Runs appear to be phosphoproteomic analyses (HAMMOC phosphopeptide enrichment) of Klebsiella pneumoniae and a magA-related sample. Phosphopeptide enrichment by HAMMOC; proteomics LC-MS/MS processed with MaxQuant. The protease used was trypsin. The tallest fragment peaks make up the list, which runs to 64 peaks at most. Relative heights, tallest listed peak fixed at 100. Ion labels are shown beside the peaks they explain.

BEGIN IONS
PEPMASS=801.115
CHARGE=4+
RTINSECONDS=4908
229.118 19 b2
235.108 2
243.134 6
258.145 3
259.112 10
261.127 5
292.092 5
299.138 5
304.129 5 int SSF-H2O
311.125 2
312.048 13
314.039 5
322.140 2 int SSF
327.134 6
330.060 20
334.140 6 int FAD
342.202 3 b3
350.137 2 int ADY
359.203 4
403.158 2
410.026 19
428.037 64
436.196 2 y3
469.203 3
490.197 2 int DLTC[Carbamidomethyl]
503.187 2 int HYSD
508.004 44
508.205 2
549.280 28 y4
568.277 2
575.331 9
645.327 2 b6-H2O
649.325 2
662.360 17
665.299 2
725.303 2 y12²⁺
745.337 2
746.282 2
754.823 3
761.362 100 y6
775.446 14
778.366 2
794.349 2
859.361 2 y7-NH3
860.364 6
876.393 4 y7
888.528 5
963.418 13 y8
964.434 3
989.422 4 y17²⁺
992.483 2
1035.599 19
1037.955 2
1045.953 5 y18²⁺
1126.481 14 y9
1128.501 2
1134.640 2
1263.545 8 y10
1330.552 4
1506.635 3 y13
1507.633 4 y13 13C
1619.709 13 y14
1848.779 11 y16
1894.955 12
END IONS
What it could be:
  DLISSFADYVLENDLGGEHYSDPDLTC[Carbamidomethyl]R: 0.99
Modifications: carbamidomethylation on C27
Elemental formula: C138H205N35O51S
Calculated monoisotopic mass: 3200.4244 Da
Cleavages seen: 15 of 27
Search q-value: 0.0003